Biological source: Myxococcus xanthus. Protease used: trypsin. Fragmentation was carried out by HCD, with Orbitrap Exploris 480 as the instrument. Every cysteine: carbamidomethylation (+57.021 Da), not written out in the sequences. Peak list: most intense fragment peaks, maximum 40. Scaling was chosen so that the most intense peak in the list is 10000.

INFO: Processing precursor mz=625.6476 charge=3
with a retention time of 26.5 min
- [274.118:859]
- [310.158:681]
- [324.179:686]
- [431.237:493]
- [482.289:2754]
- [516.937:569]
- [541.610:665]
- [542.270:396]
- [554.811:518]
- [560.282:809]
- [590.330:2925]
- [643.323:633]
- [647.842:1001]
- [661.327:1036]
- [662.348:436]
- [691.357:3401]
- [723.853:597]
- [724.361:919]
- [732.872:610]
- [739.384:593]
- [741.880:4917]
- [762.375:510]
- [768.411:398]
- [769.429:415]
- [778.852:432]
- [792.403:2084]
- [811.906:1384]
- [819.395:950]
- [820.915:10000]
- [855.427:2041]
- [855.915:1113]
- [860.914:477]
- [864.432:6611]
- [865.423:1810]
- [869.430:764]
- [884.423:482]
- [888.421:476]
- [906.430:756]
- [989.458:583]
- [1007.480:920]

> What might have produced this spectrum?
FSGTTSDTDSFATLLRR - 99%

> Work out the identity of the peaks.
482.289 y8^2 | 590.330 y10^2 | 647.842 y11^2 | 691.357 y12^2 | 741.880 y13^2 | 792.403 y14^2 | 820.915 y15^2 | 864.432 y16^2 | 732.872 y13-18^2 | 811.906 y15-18^2 | 855.427 y16-18^2 | 855.915 y16-17^2 | 274.118 b3-18

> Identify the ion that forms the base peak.
At m/z 820.915: y15^2, corresponding to the last 15 residues (GTTSDTDSFATLLRR), charge 2+.

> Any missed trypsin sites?
1 in total, after R16.